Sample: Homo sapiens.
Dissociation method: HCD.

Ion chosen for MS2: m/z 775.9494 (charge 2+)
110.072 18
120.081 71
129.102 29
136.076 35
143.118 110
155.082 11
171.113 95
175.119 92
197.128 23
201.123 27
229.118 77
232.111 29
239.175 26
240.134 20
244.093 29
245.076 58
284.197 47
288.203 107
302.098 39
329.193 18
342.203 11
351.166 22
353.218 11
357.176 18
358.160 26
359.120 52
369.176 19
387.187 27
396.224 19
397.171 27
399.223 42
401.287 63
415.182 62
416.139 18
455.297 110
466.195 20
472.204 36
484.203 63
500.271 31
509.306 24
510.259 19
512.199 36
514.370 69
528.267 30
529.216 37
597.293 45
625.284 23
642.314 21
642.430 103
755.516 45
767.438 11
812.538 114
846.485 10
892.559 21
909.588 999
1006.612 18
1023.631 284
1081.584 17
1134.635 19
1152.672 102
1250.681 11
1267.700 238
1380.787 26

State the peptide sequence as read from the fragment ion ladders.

With m/z 775.9494 and charge 2+, the precursor has a neutral mass of 1549.884 Da.

y series (read from the C-terminus; start 19.018, water plus a proton):
y1 175.119: +156.101 = R
y2 288.203: +113.084 = L/I
y3 401.287: +113.084 = L/I
y4 514.370: +113.083 = L/I
y5 642.430: +128.060 = Q
y6 755.516: +113.086 = L/I
y7 812.538: +57.022 = G
y8 909.588: +97.050 = P
y9 1023.631: +114.043 = N
y10 1152.672: +129.041 = E
y11 1267.700: +115.028 = D
y12 1380.787: +113.087 = L/I
Subtract the last y ion from the whole peptide (MH+): 170.10 = tentatively A + V, or G + L/I, order unknown

Starting from a proton (1.007), the b series reads from the N-terminus:
b2 171.113: +170.106 = tentatively A + V, or G + L/I, order unknown
b3 284.197: +113.084 = L/I
b4 399.223: +115.026 = D
b5 528.267: +129.044 = E
b6 642.314: +114.047 = N

Sequence with mass gaps: <170.106>LDENPGLQLLLR. Each L may be isoleucine.

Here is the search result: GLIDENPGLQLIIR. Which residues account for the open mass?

170.106 = GL (calculated 170.106)
The peptide's calculated mass is 1549.883 Da.

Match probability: 99%
Peak labels: 175.119: y1; 288.203: y2; 401.287: y3; 514.370: y4; 642.430: y5; 755.516: y6; 812.538: y7; 909.588: y8; 455.297: y8++; 1023.631: y9; 1152.672: y10; 1267.700: y11; 1380.787: y12; 171.113: b2; 284.197: b3; 399.223: b4; 528.267: b5; 642.314: b6; 892.559: y8-NH3; 1006.612: y9-NH3; 1250.681: y11-NH3; 510.259: b5-H2O; 625.284: b6-NH3; 143.118: a2; 500.271: a5; 767.438: prec-NH3++; 155.082: PG internal; 201.123: ID-CO internal; 229.118: ID internal; 244.093: EN internal; 245.076: DE internal; 342.203: LID internal; 358.160: IDE internal; 359.120: DEN internal; 396.224: PGLQ internal; 472.204: IDEN internal; 509.306: PGLQL internal